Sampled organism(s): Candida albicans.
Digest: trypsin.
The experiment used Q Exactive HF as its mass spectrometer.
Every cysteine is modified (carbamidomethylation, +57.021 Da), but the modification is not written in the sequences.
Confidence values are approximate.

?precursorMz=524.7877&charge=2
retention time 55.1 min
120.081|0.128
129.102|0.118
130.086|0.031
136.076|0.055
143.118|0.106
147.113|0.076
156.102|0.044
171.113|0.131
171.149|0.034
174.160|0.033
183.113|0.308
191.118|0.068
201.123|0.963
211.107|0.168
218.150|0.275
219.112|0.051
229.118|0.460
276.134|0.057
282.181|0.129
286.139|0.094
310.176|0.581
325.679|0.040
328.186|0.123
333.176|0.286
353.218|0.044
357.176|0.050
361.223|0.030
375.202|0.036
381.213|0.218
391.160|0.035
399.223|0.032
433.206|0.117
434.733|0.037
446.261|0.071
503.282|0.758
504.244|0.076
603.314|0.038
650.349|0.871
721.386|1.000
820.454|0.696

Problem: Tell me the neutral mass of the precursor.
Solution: Multiplying (m/z − 1.00728) by 2 gives a neutral mass of 1047.561 Da.

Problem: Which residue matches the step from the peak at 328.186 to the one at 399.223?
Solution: The match is alanine (A): gap 71.037, residue mass 71.037.

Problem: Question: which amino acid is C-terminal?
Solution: Lysine, symbol K.

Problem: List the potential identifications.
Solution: EVVAFGIDAK
ID confidence: 99%
Other contenders: none

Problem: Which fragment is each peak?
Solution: 120.081 [imm(F)], 129.102 [y1-H2O], 130.086 [y1-NH3], 143.118 [internal VA-CO], 147.113 [y1], 171.113 [internal VA], 191.118 [internal AF-CO], 201.123 [a2], 211.107 [b2-H2O], 218.150 [y2], 219.112 [internal AF], 229.118 [b2], 276.134 [internal AFG], 286.139 [internal GID], 310.176 [b3-H2O], 325.679 [y6^2+], 328.186 [b3], 333.176 [y3], 357.176 [internal GIDA], 375.202 [internal VAFG], 381.213 [b4-H2O], 399.223 [b4], 433.206 [internal FGID], 446.261 [y4], 503.282 [y5], 603.314 [b6], 650.349 [y6], 721.386 [y7], 820.454 [y8]

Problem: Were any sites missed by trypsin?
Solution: It has none.

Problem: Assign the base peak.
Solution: You are looking at y7 at m/z 721.386, which corresponds to the last 7 residues (AFGIDAK), charge 1+.

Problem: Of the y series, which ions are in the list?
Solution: y1, y2, y3, y4, y5, y6, y7 and y8.

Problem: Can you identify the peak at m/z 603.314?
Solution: Peak at m/z 603.314, assigned b6: the first 6 residues (EVVAFG), charge 1+.